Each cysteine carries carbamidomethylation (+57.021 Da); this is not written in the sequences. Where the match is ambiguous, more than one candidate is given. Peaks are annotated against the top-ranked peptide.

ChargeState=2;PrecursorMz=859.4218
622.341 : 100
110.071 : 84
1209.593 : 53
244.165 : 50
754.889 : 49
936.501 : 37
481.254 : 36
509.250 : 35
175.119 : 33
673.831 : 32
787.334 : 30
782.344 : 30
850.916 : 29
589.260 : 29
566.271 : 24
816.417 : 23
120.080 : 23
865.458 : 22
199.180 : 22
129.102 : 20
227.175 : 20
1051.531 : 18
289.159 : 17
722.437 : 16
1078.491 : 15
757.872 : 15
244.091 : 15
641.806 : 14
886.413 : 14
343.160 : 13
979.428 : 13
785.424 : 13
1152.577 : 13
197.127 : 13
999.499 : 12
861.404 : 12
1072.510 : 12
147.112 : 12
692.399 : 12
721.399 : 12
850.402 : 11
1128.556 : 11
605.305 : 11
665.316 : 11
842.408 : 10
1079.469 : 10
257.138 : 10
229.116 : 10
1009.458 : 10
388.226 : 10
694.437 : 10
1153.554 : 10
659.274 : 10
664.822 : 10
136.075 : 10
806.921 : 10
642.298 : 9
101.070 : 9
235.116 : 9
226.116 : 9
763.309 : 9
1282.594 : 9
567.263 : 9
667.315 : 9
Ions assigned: y(1) +R 175.119 | y(2) +N 289.159 | y(3) +V 388.226 | y(5) +PH 622.341 | y(6) +V 721.399 | y(8) +GS 865.458 | y(9) +A 936.501 | y(10) +D 1051.531 | y(11) +T 1152.577 | y(12) +G 1209.593 | y(12)^2 605.305 | y(13)^2 +H 673.831 | b(4) 509.250 | b(5) +G 566.271 | b(6) +T 667.315 | b(7) +D 782.344 | y(13)-H2O^2 664.822 | y(13)-NH3^2 665.316 | b(10)-H2O 979.428 | b(11)-H2O 1078.491 | b(11)-NH3 1079.469 | a(2) 197.127 | a(4) 481.254 | prec-NH3^2 850.916 | int(PH) 235.116 | int(DAG) 244.091 | immonium Q 101.070 | immonium H 110.071 | immonium F 120.080
Matches:
1. [Gln->pyro-Glu]-QLFHGTDAGSVPHVNR [confident]
Modifications: cyclisation to pyroglutamate on the N-terminus | Molecular formula: C75H112N24O23 | Monoisotopic mass: 1716.8332 Da | Mass error: -2.4 ppm | Source protein: Protein mono-ADP-ribosyltransferase PARP14 (PARP14, Q460N5) | Species: Homo sapiens | Precursor neutral mass: 1716.829 Da | Stretches of unproven order: Q1-F3, G9-S10, P12-H13

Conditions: The biological material was derived from Homo sapiens. The sample: run type: fraction series; strain: MHCC97H; material: cells; health: hepatocellular carcinoma; method: Q Exactive, data-dependent LC-MS/MS. How were the ions fragmented? By HCD.